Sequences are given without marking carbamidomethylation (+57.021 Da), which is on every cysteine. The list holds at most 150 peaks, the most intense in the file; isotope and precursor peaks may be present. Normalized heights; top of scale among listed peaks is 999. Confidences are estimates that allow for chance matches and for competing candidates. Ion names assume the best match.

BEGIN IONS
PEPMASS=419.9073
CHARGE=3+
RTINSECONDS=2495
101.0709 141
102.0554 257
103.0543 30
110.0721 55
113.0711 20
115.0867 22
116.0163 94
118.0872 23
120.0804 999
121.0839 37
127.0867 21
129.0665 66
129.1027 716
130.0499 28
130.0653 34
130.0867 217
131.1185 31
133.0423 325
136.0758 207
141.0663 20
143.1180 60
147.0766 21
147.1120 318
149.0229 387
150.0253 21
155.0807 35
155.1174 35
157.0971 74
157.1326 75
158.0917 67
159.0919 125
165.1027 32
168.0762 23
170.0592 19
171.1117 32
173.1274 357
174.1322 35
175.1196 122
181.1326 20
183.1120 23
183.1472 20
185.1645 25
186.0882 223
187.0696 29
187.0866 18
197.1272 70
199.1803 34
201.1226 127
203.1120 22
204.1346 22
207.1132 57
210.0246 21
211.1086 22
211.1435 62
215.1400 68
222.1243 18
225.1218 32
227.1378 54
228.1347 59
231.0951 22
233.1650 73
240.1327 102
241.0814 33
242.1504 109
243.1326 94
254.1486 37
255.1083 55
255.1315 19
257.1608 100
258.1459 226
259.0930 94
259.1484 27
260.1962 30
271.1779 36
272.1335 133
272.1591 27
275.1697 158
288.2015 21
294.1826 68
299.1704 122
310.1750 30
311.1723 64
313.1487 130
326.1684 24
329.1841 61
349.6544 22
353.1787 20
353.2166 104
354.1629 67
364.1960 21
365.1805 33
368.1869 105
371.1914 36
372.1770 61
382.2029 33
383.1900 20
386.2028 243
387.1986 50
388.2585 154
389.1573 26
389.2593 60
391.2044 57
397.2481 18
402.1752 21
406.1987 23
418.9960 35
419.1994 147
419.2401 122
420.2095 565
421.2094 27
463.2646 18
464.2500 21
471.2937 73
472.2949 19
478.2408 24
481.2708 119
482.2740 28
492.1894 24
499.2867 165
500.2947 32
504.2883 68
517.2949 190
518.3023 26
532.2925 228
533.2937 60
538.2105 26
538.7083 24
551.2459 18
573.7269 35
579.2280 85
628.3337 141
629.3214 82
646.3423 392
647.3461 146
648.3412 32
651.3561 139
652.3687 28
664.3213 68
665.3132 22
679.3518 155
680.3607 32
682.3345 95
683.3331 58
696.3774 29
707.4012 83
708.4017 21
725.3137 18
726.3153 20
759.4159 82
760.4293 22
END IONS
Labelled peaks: 129.1027 = y1-H2O, 646.3423 = y5, 173.1274 = a2, 147.1120 = y1, 102.0554 = immonium E, 386.2028 = b4, 258.1459 = y2-NH3, 130.0867 = y1-NH3, 517.2949 = y4, 499.2867 = b5, 275.1697 = y2, 388.2585 = y3, 647.3461 = y5 iso1, 101.0709 = immonium Q, 628.3337 = y5-H2O, 201.1226 = b2, 299.1704 = QGL internal, 481.2708 = b5-H2O, 368.1869 = b4-H2O, 257.1608 = y2-H2O, 759.4159 = y6, 629.3214 = y5-NH3, 471.2937 = a5, 354.1629 = IEE-H2O internal, 311.1723 = b3-H2O, 372.1770 = IEE internal, 329.1841 = b3, 389.2593 = y3 iso1, 371.1914 = ELQ internal, 174.1322 = a2 iso1, 500.2947 = b5 iso1, 482.2740 = b5-H2O iso1, 259.1484 = y2-NH3 iso1, 518.3023 = y4 iso1, 183.1120 = b2-H2O, 353.1787 = ELQ-H2O internal, 472.2949 = a5 iso1
Possible peptides:
1) TVQGLIEELQK, confident
PTMs: none | Precursor error: +1.9 ppm | Bonds covered: 9 of 10 | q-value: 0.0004 | Measured neutral mass: 1256.700 Da | Order not shown by the fragments: T1-V2

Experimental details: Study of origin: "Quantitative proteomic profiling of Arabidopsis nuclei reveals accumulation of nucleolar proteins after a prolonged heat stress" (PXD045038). Source species: Arabidopsis thaliana. For digestion, trypsin was used. Recorded on Q Exactive Plus.